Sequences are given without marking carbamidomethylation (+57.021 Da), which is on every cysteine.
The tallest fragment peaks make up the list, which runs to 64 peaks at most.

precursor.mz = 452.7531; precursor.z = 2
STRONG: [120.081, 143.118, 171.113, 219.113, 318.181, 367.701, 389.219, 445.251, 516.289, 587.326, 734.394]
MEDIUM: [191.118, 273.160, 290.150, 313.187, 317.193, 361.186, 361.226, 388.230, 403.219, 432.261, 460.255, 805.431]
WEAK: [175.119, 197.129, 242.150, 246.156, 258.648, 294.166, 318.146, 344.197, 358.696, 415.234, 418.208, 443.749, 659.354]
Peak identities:
mz,ion
175.119,y1 +R
246.156,y2 +A
317.193,y3 +A
388.230,y4 +A
445.251,y5 +G
516.289,y6 +A
258.648,y6(2+)
587.326,y7 +A
294.166,y7(2+)
734.394,y8 +F
367.701,y8(2+)
805.431,y9 +A
403.219,y9(2+)
171.113,b2 +VA
318.181,b3 +F
389.219,b4 +A
460.255,b5 +A
659.354,b8 +GAA
143.118,a2
361.226,a4
432.261,a5
443.749,p-H2O(2+)
191.118,AF-CO internal
219.113,AF internal
290.150,AFA internal
361.186,AFAA internal
120.081,immonium F
What it could be:
* VAFAAGAAAR (99%)
Molecular formula: C40H65N13O11
Calculated monoisotopic mass: 903.4926 Da
Mass error: -1.1 ppm
Matched intensity: 96%
Neutral mass: 903.492 Da

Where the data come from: Recorded for this sample: run type: standard. The method of fragmentation was HCD. The peptides are synthetic standards.